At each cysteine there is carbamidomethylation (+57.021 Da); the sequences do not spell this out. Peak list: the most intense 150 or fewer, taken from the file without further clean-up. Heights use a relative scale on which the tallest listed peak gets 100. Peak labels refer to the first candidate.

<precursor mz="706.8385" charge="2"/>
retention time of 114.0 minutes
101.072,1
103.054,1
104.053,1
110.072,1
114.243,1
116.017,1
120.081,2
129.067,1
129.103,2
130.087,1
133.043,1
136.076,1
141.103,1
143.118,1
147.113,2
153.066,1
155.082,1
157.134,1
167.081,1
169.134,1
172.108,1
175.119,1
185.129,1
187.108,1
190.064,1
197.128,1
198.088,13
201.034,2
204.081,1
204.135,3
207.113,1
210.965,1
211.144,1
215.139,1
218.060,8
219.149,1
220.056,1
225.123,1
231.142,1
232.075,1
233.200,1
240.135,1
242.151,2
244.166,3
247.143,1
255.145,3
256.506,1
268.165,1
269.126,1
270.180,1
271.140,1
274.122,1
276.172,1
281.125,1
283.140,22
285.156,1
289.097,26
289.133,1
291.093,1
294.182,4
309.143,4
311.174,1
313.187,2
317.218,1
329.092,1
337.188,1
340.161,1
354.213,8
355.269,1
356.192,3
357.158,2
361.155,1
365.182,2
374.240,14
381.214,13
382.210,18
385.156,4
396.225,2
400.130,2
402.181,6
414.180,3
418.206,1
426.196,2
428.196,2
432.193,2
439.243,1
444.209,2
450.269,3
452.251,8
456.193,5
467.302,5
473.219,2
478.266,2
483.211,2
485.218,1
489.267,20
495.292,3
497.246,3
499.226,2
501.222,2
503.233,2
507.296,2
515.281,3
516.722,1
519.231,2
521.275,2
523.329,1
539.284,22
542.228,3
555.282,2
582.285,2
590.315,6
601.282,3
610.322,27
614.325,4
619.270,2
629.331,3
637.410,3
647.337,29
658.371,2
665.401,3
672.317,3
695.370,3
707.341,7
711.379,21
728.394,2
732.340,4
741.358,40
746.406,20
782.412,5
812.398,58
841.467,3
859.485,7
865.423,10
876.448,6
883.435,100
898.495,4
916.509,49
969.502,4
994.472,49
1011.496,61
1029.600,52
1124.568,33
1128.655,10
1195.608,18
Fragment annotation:
ion	m/z
y1 +K	147.11
y2 +F	294.18
y3 +S	381.21
y4 +A	452.25
y5 +S	539.28
y6 +A	610.32
y7 +M	741.36
y8 +A	812.40
y9 +A	883.44
y10 +Q	1011.50
y12 +AL	1195.61
b2 +GC	218.06
b3 +A	289.10
b4 +L	402.18
b6 +QA	601.28
b7 +A	672.32
y1-H2O	129.10
y1-NH3	130.09
y2-H2O	276.17
y5-H2O	521.28
y9-H2O	865.42
y10-NH3	994.47
y10-H2O²⁺	497.25
a2	190.06
AL-CO internal	157.13
AL internal	185.13
CA-CO internal	204.08
CA internal	232.08
LQ internal	242.15
QAA internal	271.14
AAM internal	274.12
ALQ internal	313.19
AMAS internal	361.16
CALQ internal	473.22
immonium Q	101.07
immonium M	104.05
immonium F	120.08
immonium C(cam)	133.04
Ranking:
#1 GCALQAAMASASFK | 99%
Modified residues: only the fixed ones | Formula: C59H97N17O19S2 | Error: +2.6 ppm | Cleavages seen: 12 of 13 | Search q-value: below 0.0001 | Organism: Toxoplasma gondii

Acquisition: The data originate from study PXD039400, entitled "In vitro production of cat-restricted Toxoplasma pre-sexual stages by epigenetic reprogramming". Organisms in this study: Homo sapiens and Toxoplasma gondii RH. The sample: strain: RH AP2XII-1 mAID / AP2XI-2 mAID; material: infected human foreskin fibroblast cells; genotype: AP2XII-1 and AP2XI-2 conditional double knockdown (auxin-inducible degron); treatment: indole-3-acetic acid (AP2 depletion); time: 48 h; medium: DMEM with 10% fetal bovine serum. Proteins were subjected to digestion with trypsin. Data acquired on Q Exactive HF.